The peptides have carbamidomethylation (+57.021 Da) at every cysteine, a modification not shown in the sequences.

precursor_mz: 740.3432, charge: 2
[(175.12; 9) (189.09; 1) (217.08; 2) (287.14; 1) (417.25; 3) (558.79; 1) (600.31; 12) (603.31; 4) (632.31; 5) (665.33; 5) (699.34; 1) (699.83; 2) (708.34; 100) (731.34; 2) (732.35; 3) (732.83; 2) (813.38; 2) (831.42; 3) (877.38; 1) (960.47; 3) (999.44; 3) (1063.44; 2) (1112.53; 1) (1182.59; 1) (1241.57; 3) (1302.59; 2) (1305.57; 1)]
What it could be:
1) SEM[+15.9949]REVEGELER (confidence 0.99)
Elemental formula: C58H98N18O25S | Monoisotopic mass: 1478.6671 Da | Error: +3.2 ppm | Bonds covered: 8 of 11 | Taxon: Homo sapiens | Neutral mass: 1478.672 Da | Residues the ladder does not order: S1-E2, G8-E9, L10-E11
Assigned peaks:
y1	175.12
a2	189.09
b2	217.08
y2-NH3	287.14
y3	417.25
y9++	558.79
y10-CH4SO++	600.31
y5	603.31
y10++	632.31
precursor-CH4SO++	708.34
precursor-H2O++	731.34
y6	732.35
b7-CH4SO	813.38
y7	831.42
b7	877.38
y8	960.47
b9-CH4SO	999.44
b9	1063.44
b10-CH4SO	1112.53
b11-CH4SO	1241.57
b11	1305.57

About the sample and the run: The origin of the sample is Homo sapiens. Sample conditions: material: integrin adhesion complexes from keratinocytes; time: 72 h culture; extract: DTBP-crosslinked integrin adhesion complex isolation, in-gel trypsin digestion. Digest: trypsin. Instrument = Q Exactive HF.